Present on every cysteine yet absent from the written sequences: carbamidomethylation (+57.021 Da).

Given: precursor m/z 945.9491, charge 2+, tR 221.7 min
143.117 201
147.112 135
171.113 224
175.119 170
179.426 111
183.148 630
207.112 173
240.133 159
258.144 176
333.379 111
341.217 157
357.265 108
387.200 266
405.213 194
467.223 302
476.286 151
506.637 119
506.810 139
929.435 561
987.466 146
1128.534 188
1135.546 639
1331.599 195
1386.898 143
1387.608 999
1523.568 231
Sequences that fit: {"AVSFVGSDQAGEYIYER": 0.99}
Theoretical neutral mass: 1889.8796 Da
Cleavages seen: 8 of 16
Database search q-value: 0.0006
Protein match: methylmalonate-semialdehyde dehydrogenase (CoA acylating) (TRIADDRAFT_36962, B3RL88)
Location: 229-245
Neutral mass: 1889.884 Da
Peak assignments:
143.117 201 a2
147.112 135 n/a
171.113 224 b2
175.119 170 y1
179.426 111 n/a
183.148 630 n/a
207.112 173 n/a
240.133 159 b3-H2O
258.144 176 b3
333.379 111 n/a
341.217 157 n/a
357.265 108 n/a
387.200 266 b4-H2O
405.213 194 b4
467.223 302 y3
476.286 151 n/a
506.637 119 n/a
506.810 139 n/a
929.435 561 y7
987.466 146 n/a
1128.534 188 y9
1135.546 639 n/a
1331.599 195 n/a
1386.898 143 n/a
1387.608 999 y12
1523.568 231 n/a

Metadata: The specimen is from Trichoplax sp. H2. Experimental condition: material: whole animals. For digestion, trypsin was used. Instrument: Q Exactive (fragmentation by HCD).